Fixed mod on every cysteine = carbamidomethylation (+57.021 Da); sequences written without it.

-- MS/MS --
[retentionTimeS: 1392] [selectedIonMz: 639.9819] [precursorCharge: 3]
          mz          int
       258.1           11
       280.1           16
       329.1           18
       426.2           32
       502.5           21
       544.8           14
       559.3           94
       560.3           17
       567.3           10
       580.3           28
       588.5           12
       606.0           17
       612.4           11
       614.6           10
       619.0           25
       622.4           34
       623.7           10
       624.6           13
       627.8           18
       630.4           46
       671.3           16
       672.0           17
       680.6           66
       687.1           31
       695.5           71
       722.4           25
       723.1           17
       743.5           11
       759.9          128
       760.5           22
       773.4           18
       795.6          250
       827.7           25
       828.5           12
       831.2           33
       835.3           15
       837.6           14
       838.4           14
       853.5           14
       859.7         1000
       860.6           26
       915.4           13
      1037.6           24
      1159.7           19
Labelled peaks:
* 559.3 = y_5
* 630.4 = y_6 +A
* 502.5 = y_9^2+ +PYL
* 580.3 = y_10^2+ +R
* 695.5 = y_12^2+ +DD
* 759.9 = y_13^2+ +E
* 795.6 = y_14^2+ +A
* 831.2 = y_15^2+ +A
* 859.7 = y_16^2+ +G
* 680.6 = b_13^2+
* 560.3 = y_5 isotope
Top candidate: SIGAAEDDRPYLAPPAM(+15.99)K, 99%
PTMs: oxidation on M17
Molecular formula: C83H132N22O28S
Monoisotopic mass: 1916.9302 Da
Explained intensity: 75%
Cleavages seen: 9 of 17
Organism: Mus musculus
Measured neutral mass: 1916.924 Da
Residues whose order the peaks leave open: S1-I2, P10-L12, P14-K18

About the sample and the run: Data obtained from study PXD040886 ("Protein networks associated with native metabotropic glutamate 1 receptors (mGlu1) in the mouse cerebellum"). The biological source of the sample is Mus musculus. Cerebellar P2 fractions solubilized in deoxycholate/NP-40/SDS, immunoprecipitated with anti-mGlu1α antibodies on Protein-A Dynabeads, short SDS-PAGE, in-gel trypsin digestion; nano-LC C18, LTQ Orbitrap XL, data-dependent top-10 CID, Sequest search. The protein sample was treated with trypsin for digestion. The method of fragmentation was CID. The fragment scans are low resolution (about ±0.5 m/z).